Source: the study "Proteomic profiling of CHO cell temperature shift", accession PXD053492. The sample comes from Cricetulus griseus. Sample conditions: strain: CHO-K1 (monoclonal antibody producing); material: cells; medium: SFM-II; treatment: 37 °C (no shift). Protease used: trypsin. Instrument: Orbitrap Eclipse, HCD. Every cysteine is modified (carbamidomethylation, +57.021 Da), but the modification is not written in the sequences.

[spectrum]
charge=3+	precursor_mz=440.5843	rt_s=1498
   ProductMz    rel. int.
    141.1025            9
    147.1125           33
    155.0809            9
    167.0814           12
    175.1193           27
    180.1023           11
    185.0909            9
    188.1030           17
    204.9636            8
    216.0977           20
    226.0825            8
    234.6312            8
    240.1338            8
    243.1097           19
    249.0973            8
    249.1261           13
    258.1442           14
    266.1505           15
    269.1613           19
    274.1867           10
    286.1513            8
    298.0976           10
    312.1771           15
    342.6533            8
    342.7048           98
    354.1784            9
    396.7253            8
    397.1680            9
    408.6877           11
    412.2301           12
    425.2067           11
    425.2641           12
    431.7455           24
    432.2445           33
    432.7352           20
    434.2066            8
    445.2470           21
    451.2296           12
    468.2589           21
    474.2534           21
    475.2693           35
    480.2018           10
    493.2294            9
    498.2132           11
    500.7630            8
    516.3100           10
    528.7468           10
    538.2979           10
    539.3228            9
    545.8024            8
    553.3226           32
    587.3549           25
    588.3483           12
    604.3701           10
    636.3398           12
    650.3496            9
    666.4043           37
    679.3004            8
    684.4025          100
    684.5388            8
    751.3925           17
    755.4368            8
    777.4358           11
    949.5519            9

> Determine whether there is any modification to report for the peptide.
Modifications to report: none.

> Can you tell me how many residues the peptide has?
12 residues long.

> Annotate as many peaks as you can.
m/z 147.11: y1
m/z 516.31: y4
m/z 587.35: y5
m/z 684.40: y6
m/z 342.70: y6^2
m/z 755.44: y7
m/z 949.55: y9
m/z 475.27: y9^2
m/z 539.32: y10^2
m/z 243.11: b2
m/z 468.26: b4
m/z 234.63: b4^2
m/z 636.34: b6
m/z 226.08: b2-NH3
m/z 354.18: b3-NH3
m/z 451.23: b4-NH3
m/z 240.13: int(APA)
m/z 266.15: int(PPA)
m/z 538.30: int(PAQQL)

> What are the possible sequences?
NQKPPAPAQQLK
Reliability: 99%
Close rivals: none close

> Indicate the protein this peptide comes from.
GDT1 family protein (H671_1g1452, A0A061IPW8), residues 41 to 52; it is shared, with other genes numbering 1.

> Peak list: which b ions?
b2, b4 and b6.